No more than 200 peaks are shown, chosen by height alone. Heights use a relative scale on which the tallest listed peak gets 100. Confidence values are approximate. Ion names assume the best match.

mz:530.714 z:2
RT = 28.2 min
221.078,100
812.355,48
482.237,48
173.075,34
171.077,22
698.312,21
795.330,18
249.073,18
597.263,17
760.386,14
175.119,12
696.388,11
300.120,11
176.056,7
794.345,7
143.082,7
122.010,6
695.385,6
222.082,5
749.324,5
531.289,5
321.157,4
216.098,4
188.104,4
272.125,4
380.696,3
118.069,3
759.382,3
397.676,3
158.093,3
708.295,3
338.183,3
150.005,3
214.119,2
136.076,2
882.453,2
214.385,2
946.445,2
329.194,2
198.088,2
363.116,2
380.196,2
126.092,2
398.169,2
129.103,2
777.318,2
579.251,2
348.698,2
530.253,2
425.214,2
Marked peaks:
ion	m/z
a1	122.010
imm. Y	136.076
y1-NH3	158.093
y1	175.119
internal-NT-CO	188.104
internal-NT-H2O	198.088
internal-VN	214.119
internal-NT	216.098
a2	221.078
a2 13C	222.082
b2	249.073
y2-NH3	321.157
y2	338.183
b3	363.116
y7-H2O 2+	397.676
y7-NH3 2+	398.169
y3	425.214
y4	482.237
y5-H2O	579.251
y5	597.263
y6	698.312
y7-H2O	794.345
y7-NH3	795.330
y7	812.355
Best hit: C[Methylthio]VNTDGSYR [99%]
Molecular formula: C41H65N13O16S2
Monoisotopic mass: 1059.4114 Da
Bonds covered: 7 of 8
Protein match: Fibrillin-1 (Fbn1, Q61554)
Residues: 630-638
Taxon: Mus musculus
Precursor neutral mass: 1059.413 Da
Order taken from the database: C1-V2

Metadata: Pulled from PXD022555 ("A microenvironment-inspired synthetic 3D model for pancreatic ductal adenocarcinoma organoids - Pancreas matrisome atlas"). Sampled organism(s): Mus musculus. Sample conditions: strain: C57BL/6; material: pancreas; health: normal; extract: extracellular matrix proteins. Protease used: trypsin. What were the spectra measured on? Q Exactive HF-X.